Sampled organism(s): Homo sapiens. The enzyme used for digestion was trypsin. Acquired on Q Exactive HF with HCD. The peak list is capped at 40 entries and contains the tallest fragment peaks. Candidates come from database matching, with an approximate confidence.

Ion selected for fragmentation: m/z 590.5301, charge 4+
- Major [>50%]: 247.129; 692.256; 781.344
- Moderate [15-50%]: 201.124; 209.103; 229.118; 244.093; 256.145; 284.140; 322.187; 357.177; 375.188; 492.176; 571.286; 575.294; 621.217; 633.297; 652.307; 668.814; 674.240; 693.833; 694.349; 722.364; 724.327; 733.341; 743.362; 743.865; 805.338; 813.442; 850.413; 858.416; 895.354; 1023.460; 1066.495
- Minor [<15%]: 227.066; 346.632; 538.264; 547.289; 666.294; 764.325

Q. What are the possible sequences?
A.
1. AHLSENELEALEKNDMEQMK 99%

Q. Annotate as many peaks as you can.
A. 209.103 = b2 | 322.187 = b3 | 357.177 = NEL internal | 538.264 = b5 | 633.297 = y10^2+ | 652.307 = b6 | 666.294 = y5 | 668.814 = b12^2+ | 724.327 = y12-H2O^2+ | 733.341 = y12^2+ | 764.325 = b7-NH3 | 781.344 = b7 | 895.354 = y7 | 1023.460 = b9

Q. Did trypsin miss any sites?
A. The missed-cleavage count is 1, with no cut after K13.

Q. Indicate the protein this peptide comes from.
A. RNA-binding protein 10 (RBM10, P98175), residues 794 to 813.

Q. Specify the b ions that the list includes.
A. b2, b3, b5, b6, b7, b9 and b12.